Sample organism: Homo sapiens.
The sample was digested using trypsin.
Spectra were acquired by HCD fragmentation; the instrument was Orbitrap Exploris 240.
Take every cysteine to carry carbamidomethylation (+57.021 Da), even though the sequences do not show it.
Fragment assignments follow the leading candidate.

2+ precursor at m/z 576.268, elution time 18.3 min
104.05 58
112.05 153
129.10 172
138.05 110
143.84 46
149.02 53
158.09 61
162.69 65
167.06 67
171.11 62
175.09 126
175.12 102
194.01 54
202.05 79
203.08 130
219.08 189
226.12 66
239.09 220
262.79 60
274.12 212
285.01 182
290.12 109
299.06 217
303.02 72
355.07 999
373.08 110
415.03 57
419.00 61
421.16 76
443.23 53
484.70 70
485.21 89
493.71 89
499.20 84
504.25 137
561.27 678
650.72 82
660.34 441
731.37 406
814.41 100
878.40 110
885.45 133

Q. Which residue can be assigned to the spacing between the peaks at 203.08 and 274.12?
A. That is a gap of 71.04, so it matches alanine (A) (residue mass 71.04).

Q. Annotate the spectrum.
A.
561.27 y7
660.34 y8
731.37 y9
274.12 b3
504.25 y6
885.45 y11-CH4SO
203.08 b2
175.09 a2
290.12 int(AAM[Oxidation])
175.12 y1
421.16 b4
158.09 y1-NH3
104.05 imm. M

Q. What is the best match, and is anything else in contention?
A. MAAM[Oxidation]AVGGAGGSR
Chance of being right: 98%